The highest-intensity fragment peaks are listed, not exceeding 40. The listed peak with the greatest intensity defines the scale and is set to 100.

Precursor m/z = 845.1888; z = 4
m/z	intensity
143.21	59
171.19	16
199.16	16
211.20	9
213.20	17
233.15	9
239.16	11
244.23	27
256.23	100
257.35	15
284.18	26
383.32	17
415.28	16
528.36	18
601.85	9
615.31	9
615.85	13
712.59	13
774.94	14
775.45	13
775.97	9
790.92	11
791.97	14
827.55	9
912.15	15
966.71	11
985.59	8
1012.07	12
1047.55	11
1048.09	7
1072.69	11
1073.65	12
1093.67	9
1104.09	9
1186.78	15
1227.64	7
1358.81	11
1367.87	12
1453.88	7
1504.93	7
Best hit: (cam)-LLVVYPWTQRFFEHFGDLSSADAILGNPK (toss-up, 40%)
Annotation:
- a2+, 256.23
- a1+, 143.21
- y2+, 244.23
- b2+, 284.18
- y5+, 528.36
- b3+, 383.32
- b1+, 171.19
- y4+, 415.28
- y24+++, 912.15
- y7+, 712.59
- y11+, 1072.69
- y8+, 827.55
- y10+, 985.59
- y15+, 1504.93

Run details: Proteins were proteolysed with trypsin. Fragmented using HCD. Fragment tolerance: 0.5 m/z.